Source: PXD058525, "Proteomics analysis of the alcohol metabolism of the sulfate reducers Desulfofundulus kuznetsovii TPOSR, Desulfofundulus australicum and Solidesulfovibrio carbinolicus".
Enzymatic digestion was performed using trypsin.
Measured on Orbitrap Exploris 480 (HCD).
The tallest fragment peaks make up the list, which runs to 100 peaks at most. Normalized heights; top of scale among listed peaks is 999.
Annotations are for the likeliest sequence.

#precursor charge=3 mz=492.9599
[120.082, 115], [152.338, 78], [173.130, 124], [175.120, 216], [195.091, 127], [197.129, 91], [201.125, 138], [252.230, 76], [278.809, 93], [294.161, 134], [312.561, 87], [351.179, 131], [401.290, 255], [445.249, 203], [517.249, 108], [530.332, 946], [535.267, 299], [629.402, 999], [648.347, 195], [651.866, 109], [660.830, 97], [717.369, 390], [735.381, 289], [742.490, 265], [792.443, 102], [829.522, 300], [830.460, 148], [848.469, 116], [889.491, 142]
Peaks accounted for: 175.120 = y(1), 401.290 = y(3), 530.332 = y(4), 629.402 = y(5), 742.490 = y(6), 829.522 = y(7), 195.091 = b(2), 294.161 = b(3), 351.179 = b(4), 535.267 = b(6), 648.347 = b(7), 735.381 = b(8), 848.469 = b(9), 651.866 = b(13)++, 517.249 = b(6)-H2O, 717.369 = b(8)-H2O, 830.460 = b(9)-H2O, 173.130 = internal SL-CO, 201.125 = internal SL
Match: GHVGPSLSLVEILR
Conf.: 99%
PTMs: none | Calculated mass: 1475.8460 Da | Error: +8.0 ppm | Bond coverage: 10 of 13 | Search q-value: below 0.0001 | Observed mass: 1475.858 Da | Stretches of unproven order: G1-H2, P5-S6